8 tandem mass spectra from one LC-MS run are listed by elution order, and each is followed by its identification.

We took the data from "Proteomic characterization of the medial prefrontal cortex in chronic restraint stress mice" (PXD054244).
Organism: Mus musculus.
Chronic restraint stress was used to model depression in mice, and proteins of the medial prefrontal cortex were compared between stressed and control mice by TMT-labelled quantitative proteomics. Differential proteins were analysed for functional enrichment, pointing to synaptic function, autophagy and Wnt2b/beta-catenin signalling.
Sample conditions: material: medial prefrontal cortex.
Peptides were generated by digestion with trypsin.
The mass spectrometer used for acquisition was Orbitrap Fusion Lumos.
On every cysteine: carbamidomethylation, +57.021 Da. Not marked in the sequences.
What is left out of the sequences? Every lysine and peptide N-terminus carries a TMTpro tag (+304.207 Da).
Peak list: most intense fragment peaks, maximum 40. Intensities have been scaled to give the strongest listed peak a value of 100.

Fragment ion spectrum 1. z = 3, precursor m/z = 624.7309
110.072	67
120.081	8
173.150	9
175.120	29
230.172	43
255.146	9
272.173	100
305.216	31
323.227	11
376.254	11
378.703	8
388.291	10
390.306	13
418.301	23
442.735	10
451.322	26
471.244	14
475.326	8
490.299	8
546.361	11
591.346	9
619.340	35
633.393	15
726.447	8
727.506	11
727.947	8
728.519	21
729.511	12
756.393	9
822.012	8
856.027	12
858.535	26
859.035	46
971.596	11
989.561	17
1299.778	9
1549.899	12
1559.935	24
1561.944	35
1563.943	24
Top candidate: LGASLGADKK
Posterior probability: 99%
Modifications: only the fixed ones
Elemental formula: C65[13C]21H149N15[15N]6O23
Precursor error: +2.5 ppm
Matched intensity: 19%
Species: Mus musculus
Annotation: 451.322 is y_1, 727.947 is y_9^2, 418.301 is b_1, 475.326 is b_2, 546.361 is b_3, 633.393 is b_4, 989.561 is b_8, 390.306 is a_1, 305.216 is whole tag

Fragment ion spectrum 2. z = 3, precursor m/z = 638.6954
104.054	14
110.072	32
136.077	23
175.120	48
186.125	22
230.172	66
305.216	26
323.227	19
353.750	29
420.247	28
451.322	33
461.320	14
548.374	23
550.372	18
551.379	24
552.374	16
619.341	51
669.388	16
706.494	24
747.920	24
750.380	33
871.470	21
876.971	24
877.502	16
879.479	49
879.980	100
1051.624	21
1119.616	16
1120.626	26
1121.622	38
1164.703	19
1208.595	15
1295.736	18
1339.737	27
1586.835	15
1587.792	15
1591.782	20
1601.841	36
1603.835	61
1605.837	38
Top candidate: DAQMLTEDVKR
Posterior probability: 99%
Modifications: only the fixed ones
Elemental formula: C69[13C]14H142N18[15N]4O26S
Precursor error: +5.5 ppm
Matched intensity: 30%
Species: Mus musculus
Annotation: 175.120 is y_1, 706.494 is y_3, 353.750 is y_3^2, 1051.624 is y_6, 1164.703 is y_7, 1295.736 is y_8, 747.920 is y_10^2, 420.247 is b_1, 619.341 is b_3, 750.380 is b_4, 1208.595 is b_8, 104.054 is imm. M, 305.216 is whole tag

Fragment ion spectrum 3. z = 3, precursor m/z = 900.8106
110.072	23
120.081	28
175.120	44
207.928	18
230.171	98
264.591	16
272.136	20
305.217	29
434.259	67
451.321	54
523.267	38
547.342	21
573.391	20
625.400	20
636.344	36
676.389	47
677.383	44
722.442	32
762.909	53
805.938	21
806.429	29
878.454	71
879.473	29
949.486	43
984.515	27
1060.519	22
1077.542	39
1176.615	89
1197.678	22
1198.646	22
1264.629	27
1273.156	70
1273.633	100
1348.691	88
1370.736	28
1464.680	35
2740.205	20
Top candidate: ELEEKDGDVQAGANLSFNR
Posterior probability: 99%
Modifications: only the fixed ones
Elemental formula: C103[13C]14H188N28[15N]4O40
Precursor error: +3.3 ppm
Matched intensity: 55%
Species: Mus musculus
Annotation: 175.120 is y_1, 523.267 is y_4, 636.344 is y_5, 878.454 is y_8, 949.486 is y_9, 1077.542 is y_10, 1176.615 is y_11, 434.259 is b_1, 547.342 is b_2, 676.389 is b_3, 762.909 is b_8^2, 272.136 is y_2-17, 1060.519 is y_10-17, 1273.633 is y_12-18, 677.383 is int EKD, 806.429 is int EEKD, 120.081 is imm. F, 305.217 is whole tag

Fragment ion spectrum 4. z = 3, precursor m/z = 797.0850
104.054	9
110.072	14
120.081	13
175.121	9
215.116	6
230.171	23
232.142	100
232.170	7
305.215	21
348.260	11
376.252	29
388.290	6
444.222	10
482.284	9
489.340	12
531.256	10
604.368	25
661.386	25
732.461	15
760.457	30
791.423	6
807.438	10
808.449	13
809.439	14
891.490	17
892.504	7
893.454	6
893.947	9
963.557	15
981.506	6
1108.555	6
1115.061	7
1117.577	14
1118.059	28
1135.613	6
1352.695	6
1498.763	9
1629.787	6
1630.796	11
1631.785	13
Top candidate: AIDGVMFSEGDKSPDGR
Posterior probability: 99%
Modifications: only the fixed ones
Elemental formula: C90[13C]14H167N23[15N]4O34S
Precursor error: +3.8 ppm
Matched intensity: 69%
Species: Mus musculus
Annotation: 175.121 is y_1, 232.142 is y_2, 444.222 is y_4, 531.256 is y_5, 963.557 is y_6, 482.284 is y_6^2, 1135.613 is y_8, 1498.763 is y_11, 1629.787 is y_12, 893.454 is y_14^2, 376.252 is b_1, 489.340 is b_2, 604.368 is b_3, 661.386 is b_4, 760.457 is b_5, 891.490 is b_6, 215.116 is y_2-17, 348.260 is a_1, 732.461 is a_5, 791.423 is precursor-17^3, 104.054 is imm. M, 120.081 is imm. F, 305.215 is whole tag, 1630.796 is y_12+i

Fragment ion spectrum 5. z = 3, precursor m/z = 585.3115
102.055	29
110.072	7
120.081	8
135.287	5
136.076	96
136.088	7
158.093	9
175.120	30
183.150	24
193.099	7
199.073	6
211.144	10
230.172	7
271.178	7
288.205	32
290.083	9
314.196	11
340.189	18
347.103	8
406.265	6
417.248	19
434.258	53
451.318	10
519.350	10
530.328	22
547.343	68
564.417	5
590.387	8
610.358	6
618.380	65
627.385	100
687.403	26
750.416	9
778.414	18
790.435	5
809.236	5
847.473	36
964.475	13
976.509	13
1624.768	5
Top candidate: ELACEGYPIELR
Posterior probability: 99%
Modifications: only the fixed ones
Elemental formula: C71[13C]7H125N17[15N]2O24S
Precursor error: +4.9 ppm
Matched intensity: 87%
Species: Mus musculus
Annotation: 175.120 is y_1, 288.205 is y_2, 417.248 is y_3, 530.328 is y_4, 627.385 is y_5, 314.196 is y_5^2, 847.473 is y_7, 976.509 is y_8, 434.258 is b_1, 547.343 is b_2, 618.380 is b_3, 778.414 is b_4, 964.475 is b_6, 158.093 is y_1-17, 271.178 is y_2-17, 610.358 is y_5-17, 406.265 is a_1, 519.350 is a_2, 590.387 is a_3, 750.416 is a_4, 183.150 is int PI-28, 211.144 is int PI, 290.083 is int CE, 340.189 is int PIE, 347.103 is int CEG, 102.055 is imm. E, 136.076 is imm. Y

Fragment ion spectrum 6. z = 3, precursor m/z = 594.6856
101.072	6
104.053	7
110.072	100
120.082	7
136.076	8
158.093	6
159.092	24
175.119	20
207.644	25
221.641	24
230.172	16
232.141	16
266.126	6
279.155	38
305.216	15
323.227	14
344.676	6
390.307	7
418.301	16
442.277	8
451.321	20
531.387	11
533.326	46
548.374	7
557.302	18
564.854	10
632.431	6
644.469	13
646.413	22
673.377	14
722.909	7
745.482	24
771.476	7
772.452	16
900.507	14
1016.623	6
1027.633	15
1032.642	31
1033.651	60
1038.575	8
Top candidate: LDIVHQVAIWQR
Posterior probability: 99%
Modifications: only the fixed ones
Elemental formula: C76[13C]7H133N21[15N]2O20
Precursor error: +4.3 ppm
Matched intensity: 46%
Species: Mus musculus
Annotation: 175.119 is y_1, 673.377 is y_5, 772.452 is y_6, 900.507 is y_7, 418.301 is b_1, 533.326 is b_2, 646.413 is b_3, 745.482 is b_4, 158.093 is y_1-17, 390.307 is a_1, 266.126 is int HQ, 101.072 is imm. Q, 110.072 is imm. H, 159.092 is imm. W, 305.216 is whole tag

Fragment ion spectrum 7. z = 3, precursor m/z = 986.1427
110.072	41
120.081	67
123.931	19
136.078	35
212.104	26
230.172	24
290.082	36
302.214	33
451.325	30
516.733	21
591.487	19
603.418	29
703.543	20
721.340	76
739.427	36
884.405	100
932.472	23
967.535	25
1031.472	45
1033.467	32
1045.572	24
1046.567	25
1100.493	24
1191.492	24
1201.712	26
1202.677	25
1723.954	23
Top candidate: DEGDYFCELQVSGANPMSSNK
Posterior probability: 90%
Modifications: only the fixed ones
Elemental formula: C113[13C]14H196N28[15N]4O44S2
Precursor error: +6.3 ppm
Matched intensity: 55%
Species: Mus musculus
Annotation: 451.325 is y_1, 739.427 is y_4, 967.535 is y_6, 721.340 is b_4, 884.405 is b_5, 1031.472 is b_6, 1191.492 is b_7, 212.104 is int NP, 290.082 is int CE, 120.081 is imm. F, 136.078 is imm. Y

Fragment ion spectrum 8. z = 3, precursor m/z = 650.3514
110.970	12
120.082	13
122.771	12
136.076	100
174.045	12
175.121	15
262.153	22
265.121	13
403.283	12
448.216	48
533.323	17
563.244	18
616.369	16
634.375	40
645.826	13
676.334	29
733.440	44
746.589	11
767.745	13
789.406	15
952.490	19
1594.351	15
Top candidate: VETVYTYLLDGESR
Posterior probability: 90%
Modifications: only the fixed ones
Elemental formula: C81[13C]7H138N18[15N]2O29
Precursor error: +10.7 ppm
Matched intensity: 78%
Annotation: 175.121 is y_1, 262.153 is y_2, 448.216 is y_4, 563.244 is y_5, 676.334 is y_6, 789.406 is y_7, 952.490 is y_8, 533.323 is b_2, 634.375 is b_3, 733.440 is b_4, 616.369 is b_3-18, 265.121 is int YT, 136.076 is imm. Y